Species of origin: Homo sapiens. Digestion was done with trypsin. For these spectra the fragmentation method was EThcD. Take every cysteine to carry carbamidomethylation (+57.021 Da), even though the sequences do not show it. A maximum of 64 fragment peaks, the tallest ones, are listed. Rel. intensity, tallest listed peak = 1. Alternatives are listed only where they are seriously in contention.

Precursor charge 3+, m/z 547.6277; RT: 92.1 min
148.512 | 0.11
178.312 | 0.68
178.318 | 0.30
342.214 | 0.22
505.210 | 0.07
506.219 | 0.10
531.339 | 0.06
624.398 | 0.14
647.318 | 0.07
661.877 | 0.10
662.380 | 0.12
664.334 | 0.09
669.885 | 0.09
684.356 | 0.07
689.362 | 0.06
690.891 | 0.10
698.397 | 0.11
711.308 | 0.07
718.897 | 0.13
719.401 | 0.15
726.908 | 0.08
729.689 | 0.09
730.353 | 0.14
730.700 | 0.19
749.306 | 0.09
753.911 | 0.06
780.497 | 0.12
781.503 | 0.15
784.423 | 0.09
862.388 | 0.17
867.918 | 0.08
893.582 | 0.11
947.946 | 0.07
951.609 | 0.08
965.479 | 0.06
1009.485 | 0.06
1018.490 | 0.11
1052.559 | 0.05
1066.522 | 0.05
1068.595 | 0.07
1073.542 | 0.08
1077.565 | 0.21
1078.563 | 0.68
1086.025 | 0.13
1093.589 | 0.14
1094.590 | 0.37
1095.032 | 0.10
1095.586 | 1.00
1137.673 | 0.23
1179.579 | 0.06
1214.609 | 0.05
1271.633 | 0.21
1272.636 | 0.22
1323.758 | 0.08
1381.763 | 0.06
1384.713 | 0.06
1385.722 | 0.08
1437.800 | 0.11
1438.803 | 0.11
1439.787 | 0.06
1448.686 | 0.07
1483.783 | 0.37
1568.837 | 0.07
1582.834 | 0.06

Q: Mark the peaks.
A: 669.89 = y12++, 698.40 = y13++, 726.91 = y14++, 624.40 = z6, 780.50 = z7, 893.58 = z8, 661.88 = z12++, 718.90 = z14++, 784.42 = z15++, 684.36 = b14++, 506.22 = c5, 749.31 = c8, 862.39 = c9, 1018.49 = c10, 1214.61 = c12, 1271.63 = c13, 1384.71 = c14, 1483.78 = c15, 781.50 = z7+H, 951.61 = z9+H, 1137.67 = z11+H, 1323.76 = z12+H, 1437.80 = z14+H, 1568.84 = z15+H, 1179.58 = b12-H2O, 505.21 = c5-H, 662.38 = z12++ M+1, 719.40 = z14++ M+1, 1272.64 = c13 M+1, 1385.72 = c14 M+1, 1438.80 = z14+H M+1

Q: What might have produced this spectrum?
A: GMGGWEGGIRVPGIVR
Estimated confidence: 99%

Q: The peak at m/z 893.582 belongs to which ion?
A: The peak at m/z 893.582 is z8: the last 8 residues (IRVPGIVR), charge 1+.